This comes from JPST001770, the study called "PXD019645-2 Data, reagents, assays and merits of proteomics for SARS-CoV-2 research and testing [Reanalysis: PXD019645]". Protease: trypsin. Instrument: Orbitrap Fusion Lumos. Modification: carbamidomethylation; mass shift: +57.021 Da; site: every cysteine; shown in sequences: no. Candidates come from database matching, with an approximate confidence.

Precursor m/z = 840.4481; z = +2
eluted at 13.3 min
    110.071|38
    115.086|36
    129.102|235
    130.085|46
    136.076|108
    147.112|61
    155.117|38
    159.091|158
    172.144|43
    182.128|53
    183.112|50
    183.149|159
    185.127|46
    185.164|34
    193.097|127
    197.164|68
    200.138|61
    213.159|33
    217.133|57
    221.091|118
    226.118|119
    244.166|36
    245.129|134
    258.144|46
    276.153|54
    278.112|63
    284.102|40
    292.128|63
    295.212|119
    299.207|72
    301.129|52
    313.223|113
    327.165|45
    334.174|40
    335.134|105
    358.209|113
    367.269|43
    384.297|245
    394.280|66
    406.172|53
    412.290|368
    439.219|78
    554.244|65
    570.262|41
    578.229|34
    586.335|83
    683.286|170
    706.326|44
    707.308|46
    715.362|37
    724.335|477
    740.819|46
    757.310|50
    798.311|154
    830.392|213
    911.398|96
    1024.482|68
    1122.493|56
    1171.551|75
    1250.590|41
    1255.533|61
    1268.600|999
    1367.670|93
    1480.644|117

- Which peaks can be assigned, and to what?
  y(1)	147.112
y(2)	276.153
y(3)	439.219
y(4)	554.244
y(5)	683.286
y(6)	798.311
y(7)	911.398
y(8)	1024.482
y(9)	1171.551
y(10)	1268.600
y(11)	1367.670
b(2)	200.138
b(3)	313.223
b(4)	412.290
y(1)-H2O	129.102
y(1)-NH3	130.085
y(2)-H2O	258.144
y(10)-H2O	1250.590
b(2)-H2O	182.128
b(2)-NH3	183.112
b(3)-H2O	295.212
b(4)-H2O	394.280
a(2)	172.144
a(4)	384.297
internal AL	185.127
internal LV-CO	185.164
internal LV	213.159
internal PF-CO	217.133
internal PF	245.129
internal PFL	358.209
internal PFLLDE	715.362
Imm-Y	136.076

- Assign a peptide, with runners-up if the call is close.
  - KALVPFLLDEDYEK 99%